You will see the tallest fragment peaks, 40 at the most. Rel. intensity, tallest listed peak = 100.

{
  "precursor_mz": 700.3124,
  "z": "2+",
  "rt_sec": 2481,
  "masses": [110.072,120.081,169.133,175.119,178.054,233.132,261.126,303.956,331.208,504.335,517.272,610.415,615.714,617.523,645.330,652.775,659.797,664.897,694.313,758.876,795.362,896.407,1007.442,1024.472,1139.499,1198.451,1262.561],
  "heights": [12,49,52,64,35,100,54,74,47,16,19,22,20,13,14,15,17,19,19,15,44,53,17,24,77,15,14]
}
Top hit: M[Oxidation]LDQTTNFEER (very strong)
Elemental formula: C57H90N16O23S | Theoretical neutral mass: 1398.6085 Da | Mass error: +1.2 ppm | Explained intensity: 54% | Bond coverage: 6 of 10 | Protein match: Smoothelin (Smtn, Q921U8) | Location: 593-603 | Organism: Mus musculus | Residues whose order the peaks leave open: M1-L2, N7-E10
Assignments:
a2	233.132
y9	1139.499
y1	175.119
b2	261.126
y7	896.407
imm(F)	120.081
y6	795.362
y8	1024.472
y5	694.313
y8-NH3	1007.442

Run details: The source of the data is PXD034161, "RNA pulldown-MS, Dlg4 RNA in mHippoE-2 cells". Species sampled: Mus musculus. Recorded for this sample: strain: mHippoE-2; material: hippocampal cell line lysate; extract: RNA pulldown, streptavidin-agarose, biotin elution. The protein sample was treated with trypsin for digestion. Source instrument: Q Exactive HF.